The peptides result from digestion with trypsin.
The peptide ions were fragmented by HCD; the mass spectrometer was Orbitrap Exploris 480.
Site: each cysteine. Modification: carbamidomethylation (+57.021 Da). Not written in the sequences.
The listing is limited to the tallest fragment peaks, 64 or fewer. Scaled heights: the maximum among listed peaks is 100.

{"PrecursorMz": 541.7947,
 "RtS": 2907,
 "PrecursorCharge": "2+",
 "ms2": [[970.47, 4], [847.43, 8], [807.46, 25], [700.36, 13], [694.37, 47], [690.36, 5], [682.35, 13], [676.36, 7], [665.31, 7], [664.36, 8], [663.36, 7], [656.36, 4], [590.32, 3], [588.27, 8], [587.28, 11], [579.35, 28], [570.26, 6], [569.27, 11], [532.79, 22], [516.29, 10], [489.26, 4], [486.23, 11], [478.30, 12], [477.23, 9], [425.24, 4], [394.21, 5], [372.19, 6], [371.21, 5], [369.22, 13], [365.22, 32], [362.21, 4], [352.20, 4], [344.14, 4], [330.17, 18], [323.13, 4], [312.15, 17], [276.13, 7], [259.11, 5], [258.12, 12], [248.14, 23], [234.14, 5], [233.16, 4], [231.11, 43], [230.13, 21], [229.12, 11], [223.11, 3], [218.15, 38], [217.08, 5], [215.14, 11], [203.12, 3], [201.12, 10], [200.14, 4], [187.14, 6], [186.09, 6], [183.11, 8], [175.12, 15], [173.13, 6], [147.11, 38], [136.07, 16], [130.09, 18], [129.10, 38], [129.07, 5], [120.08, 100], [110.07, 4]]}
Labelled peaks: y1 (147.11), y2 (218.15), y3 (365.22), y4 (478.30), y5 (579.35), y6 (694.37), y7 (807.46), b2 (276.13), y1-18 (129.10), y1-17 (130.09), y2-18 (200.14), y2-17 (201.12), y6-18 (676.36), b2-18 (258.12), b2-17 (259.11), b3-18 (371.21), b3-17 (372.19), b4-18 (486.23), b5-18 (587.28), b6-18 (700.36), b7-18 (847.43), a2 (248.14), prec-18(2+) (532.79), internal TL-28 (187.14), internal TL (215.14), internal DT (217.08), internal LD (229.12), internal LDT-18 (312.15), internal LDT (330.17), internal TLF (362.21), internal FLDT (477.23), imm F (120.08)
Candidates:
1. QFLDTLFAK | 99%
Formula: C52H79N11O14; Share of listed intensity explained: 69%; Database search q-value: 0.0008; Observed mass: 1081.575 Da; Order not fixed by the main ion series: Q1-F2